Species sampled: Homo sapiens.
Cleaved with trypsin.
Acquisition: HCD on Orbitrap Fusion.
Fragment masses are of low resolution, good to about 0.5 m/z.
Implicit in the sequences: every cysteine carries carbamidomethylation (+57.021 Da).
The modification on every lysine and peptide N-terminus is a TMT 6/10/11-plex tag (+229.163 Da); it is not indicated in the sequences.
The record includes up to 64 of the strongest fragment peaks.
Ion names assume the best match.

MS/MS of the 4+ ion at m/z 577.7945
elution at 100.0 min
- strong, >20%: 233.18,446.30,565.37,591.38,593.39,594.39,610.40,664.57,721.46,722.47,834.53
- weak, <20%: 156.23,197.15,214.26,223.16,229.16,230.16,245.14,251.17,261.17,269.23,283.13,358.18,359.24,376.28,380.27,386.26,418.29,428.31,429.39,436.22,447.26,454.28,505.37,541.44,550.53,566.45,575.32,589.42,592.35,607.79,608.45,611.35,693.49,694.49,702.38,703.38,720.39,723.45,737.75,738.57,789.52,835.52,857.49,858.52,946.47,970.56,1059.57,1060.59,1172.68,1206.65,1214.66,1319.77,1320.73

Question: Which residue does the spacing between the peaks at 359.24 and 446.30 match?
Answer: The step is 87.06; serine (S) has residue mass 87.03 and matches it.

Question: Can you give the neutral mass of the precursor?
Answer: A neutral mass of 2307.149 Da follows from (m/z − 1.00728) × 4.

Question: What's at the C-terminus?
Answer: Histidine, i.e. H.

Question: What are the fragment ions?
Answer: 721.46 (b4); 593.39 (b3); 446.30 (b2); 722.47 (b4 iso1); 834.53 (b5); 594.39 (b3 iso1); 664.57 (y11²⁺); 565.37 (a3); 591.38 (y5); 156.23 (y1); 857.49 (y7); 737.75 (y12²⁺); 702.38 (y6-H2O); 720.39 (y6); 607.79 (y10²⁺); 359.24 (b1); 447.26 (b2 iso1); 454.28 (y4); 269.23 (y2); 429.39 (y7²⁺); 835.52 (b5 iso1); 428.31 (b2-H2O); 550.53 (y9²⁺); 1320.73 (b9-H2O); 418.29 (a2); 380.27 (y3-NH3); 541.44 (y9-H2O²⁺); 592.35 (y5 iso1); 1214.66 (y10); 251.17 (y2-H2O); 436.22 (y4-H2O); 970.56 (y8); 575.32 (b3-H2O)

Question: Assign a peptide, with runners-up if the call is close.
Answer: ESFQIFLDELHEHGQLH
Estimated confidence: near certain, 99%
Not ruled out: none found

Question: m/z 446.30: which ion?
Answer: m/z 446.30: b2, the first 2 residues (ES), charge 1+.